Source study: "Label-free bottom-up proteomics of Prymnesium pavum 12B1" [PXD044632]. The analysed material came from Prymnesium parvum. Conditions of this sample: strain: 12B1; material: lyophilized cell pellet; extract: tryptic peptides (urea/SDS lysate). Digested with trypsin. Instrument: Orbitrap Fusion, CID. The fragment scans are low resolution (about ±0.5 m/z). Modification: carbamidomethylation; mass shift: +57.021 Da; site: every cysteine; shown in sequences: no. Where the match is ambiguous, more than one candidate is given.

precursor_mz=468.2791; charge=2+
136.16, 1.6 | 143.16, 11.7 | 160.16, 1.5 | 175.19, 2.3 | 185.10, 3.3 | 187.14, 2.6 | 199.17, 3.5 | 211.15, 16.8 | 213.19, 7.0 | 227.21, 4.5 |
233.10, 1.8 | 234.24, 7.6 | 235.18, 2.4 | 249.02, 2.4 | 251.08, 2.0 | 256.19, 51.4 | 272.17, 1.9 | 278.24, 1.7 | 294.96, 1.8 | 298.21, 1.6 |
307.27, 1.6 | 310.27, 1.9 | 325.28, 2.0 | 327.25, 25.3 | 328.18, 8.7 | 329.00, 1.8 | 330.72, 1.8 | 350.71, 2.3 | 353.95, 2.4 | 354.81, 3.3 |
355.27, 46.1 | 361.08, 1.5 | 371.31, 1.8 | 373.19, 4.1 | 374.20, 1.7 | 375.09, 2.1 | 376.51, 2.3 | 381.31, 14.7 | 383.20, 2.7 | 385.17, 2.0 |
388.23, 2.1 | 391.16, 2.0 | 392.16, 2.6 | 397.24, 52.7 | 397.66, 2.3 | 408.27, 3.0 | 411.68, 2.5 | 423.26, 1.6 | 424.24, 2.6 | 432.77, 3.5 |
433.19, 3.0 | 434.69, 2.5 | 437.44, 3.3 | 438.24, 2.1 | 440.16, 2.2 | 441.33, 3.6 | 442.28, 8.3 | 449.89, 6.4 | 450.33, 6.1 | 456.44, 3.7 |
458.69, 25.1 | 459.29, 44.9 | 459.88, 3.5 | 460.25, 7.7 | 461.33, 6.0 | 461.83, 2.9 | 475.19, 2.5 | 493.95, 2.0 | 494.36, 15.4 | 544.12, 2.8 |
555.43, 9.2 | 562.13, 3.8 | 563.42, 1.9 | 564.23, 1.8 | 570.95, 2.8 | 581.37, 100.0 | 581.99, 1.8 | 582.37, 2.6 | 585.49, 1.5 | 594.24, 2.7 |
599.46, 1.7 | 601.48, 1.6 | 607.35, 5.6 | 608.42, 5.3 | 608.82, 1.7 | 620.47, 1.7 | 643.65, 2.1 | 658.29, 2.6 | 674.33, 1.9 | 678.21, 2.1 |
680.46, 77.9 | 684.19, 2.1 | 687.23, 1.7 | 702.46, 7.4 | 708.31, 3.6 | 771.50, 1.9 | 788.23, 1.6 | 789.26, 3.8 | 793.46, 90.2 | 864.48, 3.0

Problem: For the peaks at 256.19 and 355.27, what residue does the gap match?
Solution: They sit 99.08 apart, and that matches valine (V) (residue mass 99.07).

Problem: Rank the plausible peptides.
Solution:
#1 AALVSLFSK 99%

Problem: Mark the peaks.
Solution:
y2 234.24
y3 381.31
y4 494.36
y5 581.37
y6 680.46
y7 793.46
y7^2+ 397.24
y8 864.48
b2 143.16
b3 256.19
b4 355.27
b5 442.28
b6 555.43
b7 702.46
a4 327.25
parent-18^2+ 459.29